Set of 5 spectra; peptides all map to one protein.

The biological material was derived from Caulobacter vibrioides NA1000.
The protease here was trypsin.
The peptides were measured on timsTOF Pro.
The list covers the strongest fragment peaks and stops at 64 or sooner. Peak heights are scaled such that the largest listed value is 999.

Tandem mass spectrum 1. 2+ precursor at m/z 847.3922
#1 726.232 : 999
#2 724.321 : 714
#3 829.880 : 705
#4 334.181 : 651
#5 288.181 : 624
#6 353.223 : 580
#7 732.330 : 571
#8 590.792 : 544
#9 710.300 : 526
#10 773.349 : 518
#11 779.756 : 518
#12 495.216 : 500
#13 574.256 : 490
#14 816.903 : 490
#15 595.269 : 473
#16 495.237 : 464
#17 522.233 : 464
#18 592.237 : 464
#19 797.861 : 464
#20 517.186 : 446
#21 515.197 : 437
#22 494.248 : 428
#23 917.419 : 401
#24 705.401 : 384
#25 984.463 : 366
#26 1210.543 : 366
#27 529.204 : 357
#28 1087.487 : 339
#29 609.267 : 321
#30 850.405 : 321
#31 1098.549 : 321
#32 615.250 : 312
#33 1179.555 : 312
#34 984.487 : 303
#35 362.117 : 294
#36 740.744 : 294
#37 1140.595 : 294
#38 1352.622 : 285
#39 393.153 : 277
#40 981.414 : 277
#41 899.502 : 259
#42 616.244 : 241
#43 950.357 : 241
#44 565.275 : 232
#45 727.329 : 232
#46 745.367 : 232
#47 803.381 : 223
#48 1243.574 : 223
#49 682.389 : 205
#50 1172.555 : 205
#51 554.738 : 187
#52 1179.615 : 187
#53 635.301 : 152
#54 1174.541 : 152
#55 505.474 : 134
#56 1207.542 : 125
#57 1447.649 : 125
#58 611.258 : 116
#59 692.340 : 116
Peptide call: VFM[Oxidation]GASTGSLLVHDDE
How sure: 99%
Ions assigned:
y14++	724.321
b5+	522.233
y15++	797.861
a5+	494.248
y9+	984.463
b6+	609.267
y6+	727.329
y12+	1243.574
y11+	1172.555
b12+	1179.615
y14+	1447.649

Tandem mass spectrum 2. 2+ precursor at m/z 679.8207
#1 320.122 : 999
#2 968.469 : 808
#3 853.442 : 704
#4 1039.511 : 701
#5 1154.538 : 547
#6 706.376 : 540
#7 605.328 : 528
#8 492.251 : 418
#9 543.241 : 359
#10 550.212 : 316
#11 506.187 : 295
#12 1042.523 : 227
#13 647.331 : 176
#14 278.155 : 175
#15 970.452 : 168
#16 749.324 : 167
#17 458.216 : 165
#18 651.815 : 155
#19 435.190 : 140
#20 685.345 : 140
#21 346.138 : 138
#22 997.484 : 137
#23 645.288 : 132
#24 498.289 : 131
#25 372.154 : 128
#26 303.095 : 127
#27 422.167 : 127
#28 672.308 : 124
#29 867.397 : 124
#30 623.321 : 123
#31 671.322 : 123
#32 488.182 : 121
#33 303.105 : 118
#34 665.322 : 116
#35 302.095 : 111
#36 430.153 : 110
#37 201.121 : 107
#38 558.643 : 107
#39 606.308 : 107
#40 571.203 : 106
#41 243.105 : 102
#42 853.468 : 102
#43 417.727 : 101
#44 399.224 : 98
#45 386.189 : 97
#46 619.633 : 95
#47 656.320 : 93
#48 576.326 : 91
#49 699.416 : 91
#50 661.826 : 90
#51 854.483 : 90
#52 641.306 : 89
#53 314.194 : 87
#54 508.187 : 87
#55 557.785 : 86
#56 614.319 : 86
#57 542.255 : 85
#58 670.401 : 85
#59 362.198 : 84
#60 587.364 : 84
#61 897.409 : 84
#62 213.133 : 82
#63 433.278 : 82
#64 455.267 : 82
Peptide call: GFDADFTIVDMK
How sure: 99%
Ions assigned:
b3+	320.122
y8+	968.469
y7+	853.442
y9+	1039.511
y10+	1154.538
y6+	706.376
y5+	605.328
y4+	492.251
b5+	506.187
y2+	278.155
internal ADFT	435.190
b8+	867.397
b5-H2O+	488.182

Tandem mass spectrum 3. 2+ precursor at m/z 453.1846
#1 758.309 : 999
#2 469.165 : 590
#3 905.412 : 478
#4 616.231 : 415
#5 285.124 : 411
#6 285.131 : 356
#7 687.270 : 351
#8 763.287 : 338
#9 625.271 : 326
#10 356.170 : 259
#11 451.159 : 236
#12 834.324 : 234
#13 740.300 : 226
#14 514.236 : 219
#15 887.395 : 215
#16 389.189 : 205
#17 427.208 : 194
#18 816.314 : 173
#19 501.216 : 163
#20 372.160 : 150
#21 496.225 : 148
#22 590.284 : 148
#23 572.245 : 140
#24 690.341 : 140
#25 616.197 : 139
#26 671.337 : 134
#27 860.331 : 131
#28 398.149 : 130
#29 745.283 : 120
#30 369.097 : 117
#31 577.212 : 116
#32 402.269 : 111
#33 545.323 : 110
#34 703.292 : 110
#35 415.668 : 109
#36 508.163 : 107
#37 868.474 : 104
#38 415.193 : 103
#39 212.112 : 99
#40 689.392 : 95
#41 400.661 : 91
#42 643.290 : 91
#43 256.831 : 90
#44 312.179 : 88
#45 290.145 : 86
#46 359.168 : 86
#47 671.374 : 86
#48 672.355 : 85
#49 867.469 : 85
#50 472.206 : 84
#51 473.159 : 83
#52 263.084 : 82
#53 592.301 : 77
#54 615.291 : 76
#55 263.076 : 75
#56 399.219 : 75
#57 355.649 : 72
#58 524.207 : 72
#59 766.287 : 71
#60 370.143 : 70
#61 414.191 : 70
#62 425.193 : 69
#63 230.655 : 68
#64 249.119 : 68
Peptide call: AAFHSEDE
How sure: 99%
Ions assigned:
b7+	758.309
internal HSED	469.165
y5+	616.231
y6+	763.287
b6-H2O+	625.271
internal AFH	356.170
y7+	834.324
b7-H2O+	740.300
b5+	514.236
b4+	427.208
y7-H2O+	816.314
b5-H2O+	496.225
y6-H2O+	745.283
b6+	643.290
b3+	290.145
y2+	263.084

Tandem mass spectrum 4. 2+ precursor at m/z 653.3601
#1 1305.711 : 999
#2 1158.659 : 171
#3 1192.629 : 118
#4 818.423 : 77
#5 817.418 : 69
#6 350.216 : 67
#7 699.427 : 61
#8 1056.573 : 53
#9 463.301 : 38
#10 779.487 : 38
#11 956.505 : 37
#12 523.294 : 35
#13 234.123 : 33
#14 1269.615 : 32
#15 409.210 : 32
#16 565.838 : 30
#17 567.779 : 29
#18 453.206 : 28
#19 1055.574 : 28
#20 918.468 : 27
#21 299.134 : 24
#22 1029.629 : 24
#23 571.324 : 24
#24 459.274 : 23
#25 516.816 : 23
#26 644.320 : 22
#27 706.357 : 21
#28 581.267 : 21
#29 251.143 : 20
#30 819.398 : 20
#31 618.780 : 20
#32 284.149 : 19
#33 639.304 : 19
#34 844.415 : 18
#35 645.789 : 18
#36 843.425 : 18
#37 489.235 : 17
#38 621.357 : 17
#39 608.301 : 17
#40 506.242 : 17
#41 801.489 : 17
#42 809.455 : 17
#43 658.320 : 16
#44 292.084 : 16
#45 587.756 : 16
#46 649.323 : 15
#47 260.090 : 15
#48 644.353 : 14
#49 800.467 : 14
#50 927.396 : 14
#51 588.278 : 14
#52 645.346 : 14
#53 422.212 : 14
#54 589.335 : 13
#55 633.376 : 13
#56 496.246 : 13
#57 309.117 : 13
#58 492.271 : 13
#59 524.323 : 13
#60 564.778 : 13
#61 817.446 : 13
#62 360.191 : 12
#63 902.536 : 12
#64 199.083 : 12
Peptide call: IHVLHVTTKEE
How sure: 99%
Ions assigned:
prec+	1305.711
b10+	1158.659
y10+	1192.629
b3+	350.216
b6+	699.427
b4+	463.301
y8+	956.505
y9+	1055.574
b9+	1029.629
b10-NH3++	571.324
y6+	706.357
y7+	843.425
y4+	506.242
prec-H2O++	644.353
b7+	800.467
y7++	422.212

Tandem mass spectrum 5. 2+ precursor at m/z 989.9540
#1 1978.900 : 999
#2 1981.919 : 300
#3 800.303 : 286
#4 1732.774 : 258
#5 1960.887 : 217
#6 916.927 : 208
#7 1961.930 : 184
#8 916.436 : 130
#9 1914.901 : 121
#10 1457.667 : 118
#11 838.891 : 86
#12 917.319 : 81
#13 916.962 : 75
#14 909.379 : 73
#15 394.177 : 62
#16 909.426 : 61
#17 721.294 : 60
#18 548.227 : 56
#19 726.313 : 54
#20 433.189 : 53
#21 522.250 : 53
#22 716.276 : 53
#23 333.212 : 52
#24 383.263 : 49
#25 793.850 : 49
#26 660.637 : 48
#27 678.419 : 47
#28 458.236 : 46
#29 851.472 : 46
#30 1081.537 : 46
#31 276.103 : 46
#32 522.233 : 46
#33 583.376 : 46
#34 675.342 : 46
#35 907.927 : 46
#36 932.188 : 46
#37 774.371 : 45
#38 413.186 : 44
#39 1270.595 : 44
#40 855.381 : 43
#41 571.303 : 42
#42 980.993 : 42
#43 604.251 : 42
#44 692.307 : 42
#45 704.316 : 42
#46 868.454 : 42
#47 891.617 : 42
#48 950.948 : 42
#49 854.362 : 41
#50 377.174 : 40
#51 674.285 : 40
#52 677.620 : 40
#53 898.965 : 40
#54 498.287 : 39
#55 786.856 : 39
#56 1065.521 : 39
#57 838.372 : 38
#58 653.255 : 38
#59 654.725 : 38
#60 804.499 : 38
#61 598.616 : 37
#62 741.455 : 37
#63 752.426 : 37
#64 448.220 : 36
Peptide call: VFM[Oxidation]GASTGSLLVHDDEGVE
How sure: 99%
Ions assigned:
prec+	1978.900
y7+	800.303
b17+	1732.774
b18++	916.436
y14+	1457.667
b3+	394.177
y5+	548.227
y4+	433.189
b5-CH4SO+	458.236
b5+	522.233
b7-H2O+	692.307
b9+	854.362
b16++	838.372

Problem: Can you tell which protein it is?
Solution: Dihydroorotase (CCNA_00392, A0A0H3C5S1).

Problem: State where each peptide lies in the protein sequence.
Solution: VFMGASTGSLLVHDDE (150-165), VFMGASTGSLLVHDDEGVE (150-168), AAFHSEDE (178-185), IHVLHVTTKEE (230-240), GFDADFTIVDMK (372-383).

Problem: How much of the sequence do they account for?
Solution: 11% coverage, from 50 of 444 residues.